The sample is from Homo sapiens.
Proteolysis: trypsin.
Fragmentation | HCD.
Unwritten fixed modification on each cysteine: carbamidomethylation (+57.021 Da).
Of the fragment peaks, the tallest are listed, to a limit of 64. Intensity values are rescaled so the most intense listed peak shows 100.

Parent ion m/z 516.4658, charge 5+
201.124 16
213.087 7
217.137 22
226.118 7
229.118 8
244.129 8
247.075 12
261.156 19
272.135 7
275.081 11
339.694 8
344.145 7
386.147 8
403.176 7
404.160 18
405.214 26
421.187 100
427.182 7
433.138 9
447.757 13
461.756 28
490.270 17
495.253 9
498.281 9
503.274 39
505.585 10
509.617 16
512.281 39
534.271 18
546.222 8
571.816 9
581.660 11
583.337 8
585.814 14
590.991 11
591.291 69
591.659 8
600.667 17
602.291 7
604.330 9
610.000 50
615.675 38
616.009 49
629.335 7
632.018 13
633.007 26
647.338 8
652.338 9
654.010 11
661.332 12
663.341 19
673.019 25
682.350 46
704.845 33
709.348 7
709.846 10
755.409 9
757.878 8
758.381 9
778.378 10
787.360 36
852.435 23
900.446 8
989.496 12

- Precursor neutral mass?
  By the relation M = (m/z − 1.00728) × 5, M is 2577.293 Da.

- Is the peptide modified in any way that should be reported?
  No, there is none to report.

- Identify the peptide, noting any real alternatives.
  RDRHIMLTFSLRPFGCGICNK 0.99

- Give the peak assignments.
  int. SL (201.124); y2-NH3 (244.129); y2 (261.156); b2 (272.135); int. CN (275.081); b5^2 (339.694); y3-H2O (403.176); y3-NH3 (404.160); b6^2 (405.214); y3 (421.187); b7^2 (461.756); b8-H2O^2 (503.274); b12^3 (509.617); b8^2 (512.281); y4 (534.271); b9^2 (585.814); b14^3 (590.991); y5 (591.291); b15^3 (610.000); b10^2 (629.335); y11^2 (661.332); b16^3 (663.341); b17^3 (682.350); y12^2 (704.845); b12-NH3^2 (755.409); y13^2 (778.378)

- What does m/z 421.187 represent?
  m/z 421.187 is identified as y3, representing the last 3 residues (CNK), charge 1+.

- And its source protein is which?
  Zinc finger and BTB domain-containing protein 9 (ZBTB9, Q96C00), residues 398 to 418.

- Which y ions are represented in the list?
  y2, y3, y4, y5, y11, y12 and y13.

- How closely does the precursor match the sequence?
  The computed m/z is 516.4649; the error is therefore +1.8 ppm.